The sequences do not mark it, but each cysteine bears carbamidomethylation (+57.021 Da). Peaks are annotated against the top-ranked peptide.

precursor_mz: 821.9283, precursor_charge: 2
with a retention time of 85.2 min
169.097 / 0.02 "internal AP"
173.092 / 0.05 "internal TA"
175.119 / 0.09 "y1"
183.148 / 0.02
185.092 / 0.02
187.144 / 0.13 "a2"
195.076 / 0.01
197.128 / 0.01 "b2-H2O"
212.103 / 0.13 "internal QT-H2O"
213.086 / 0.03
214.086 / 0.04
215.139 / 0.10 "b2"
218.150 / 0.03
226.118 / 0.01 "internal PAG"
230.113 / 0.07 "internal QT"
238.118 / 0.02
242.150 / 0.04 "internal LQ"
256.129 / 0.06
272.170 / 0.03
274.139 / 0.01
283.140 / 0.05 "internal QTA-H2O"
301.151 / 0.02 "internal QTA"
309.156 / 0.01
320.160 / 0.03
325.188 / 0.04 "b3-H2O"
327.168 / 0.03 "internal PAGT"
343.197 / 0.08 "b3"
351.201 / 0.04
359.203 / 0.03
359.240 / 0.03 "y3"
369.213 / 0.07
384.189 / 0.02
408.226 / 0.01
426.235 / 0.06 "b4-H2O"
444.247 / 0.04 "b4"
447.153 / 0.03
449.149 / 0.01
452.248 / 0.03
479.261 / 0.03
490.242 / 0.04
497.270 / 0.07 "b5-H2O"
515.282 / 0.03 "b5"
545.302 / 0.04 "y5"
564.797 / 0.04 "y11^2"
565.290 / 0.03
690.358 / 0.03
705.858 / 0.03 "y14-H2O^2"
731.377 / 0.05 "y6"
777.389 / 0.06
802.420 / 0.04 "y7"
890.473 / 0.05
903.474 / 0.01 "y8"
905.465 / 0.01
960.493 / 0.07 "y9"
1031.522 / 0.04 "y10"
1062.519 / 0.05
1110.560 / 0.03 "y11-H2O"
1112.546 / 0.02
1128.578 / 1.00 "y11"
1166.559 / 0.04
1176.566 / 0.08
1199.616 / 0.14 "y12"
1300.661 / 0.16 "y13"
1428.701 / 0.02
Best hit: TLQTAPAGTAWGEAIR [confident, 99%]
Modifications: none | Calculated mass: 1641.8475 Da | Precursor error: -3.3 ppm | Matched intensity: 72% | Cleavages seen: 12 of 15 | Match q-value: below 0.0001 | Precursor neutral mass: 1641.842 Da | Order taken from the database: T1-L2, G12-E13, A14-I15

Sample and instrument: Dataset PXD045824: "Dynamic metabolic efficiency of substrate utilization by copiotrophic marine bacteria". The study's record names Alteromonas macleodii and Ruegeria pomeroyi DSS-3. The proteins had been digested by trypsin. Mass spectrometer: Orbitrap Fusion.